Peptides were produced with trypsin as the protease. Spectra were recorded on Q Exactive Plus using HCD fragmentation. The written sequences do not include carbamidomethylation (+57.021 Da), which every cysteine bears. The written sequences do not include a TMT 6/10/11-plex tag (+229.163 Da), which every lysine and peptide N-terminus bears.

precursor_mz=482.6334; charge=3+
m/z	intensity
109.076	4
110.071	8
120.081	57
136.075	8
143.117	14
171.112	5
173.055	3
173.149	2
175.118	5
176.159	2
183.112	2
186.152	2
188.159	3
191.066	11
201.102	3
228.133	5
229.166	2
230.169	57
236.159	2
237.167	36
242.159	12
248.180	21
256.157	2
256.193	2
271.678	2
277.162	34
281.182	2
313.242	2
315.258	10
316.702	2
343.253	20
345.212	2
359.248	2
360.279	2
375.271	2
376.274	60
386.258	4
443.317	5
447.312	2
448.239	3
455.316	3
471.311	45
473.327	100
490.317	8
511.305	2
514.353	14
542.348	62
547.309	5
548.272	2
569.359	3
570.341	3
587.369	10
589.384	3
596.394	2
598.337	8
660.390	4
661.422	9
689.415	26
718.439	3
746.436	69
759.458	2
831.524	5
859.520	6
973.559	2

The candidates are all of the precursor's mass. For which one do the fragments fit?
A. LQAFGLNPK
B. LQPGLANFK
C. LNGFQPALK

A, i.e. LQAFGLNPK. Series b and y, matched ions: 11 for A, 3 for B and 2 for C.

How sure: confident, 99%
Annotated peaks: y2 at 473.327, b5 at 746.436, b3 at 542.348, y1 at 376.274, whole tag at 230.169, imm. F at 120.081, b2 at 471.311, y2^2+ at 237.167, b4 at 689.415, b1 at 343.253, a3 at 514.353, internal GL-CO at 143.117, a1 at 315.258, y3 at 587.369, a4 at 661.422, b6 at 859.520, a2 at 443.317, internal GL at 171.112, internal LN at 228.133, a6 at 831.524, y3-NH3 at 570.341, y2-H2O at 455.316, y3-H2O at 569.359, a5 at 718.439, b7 at 973.559, y1-NH3 at 359.248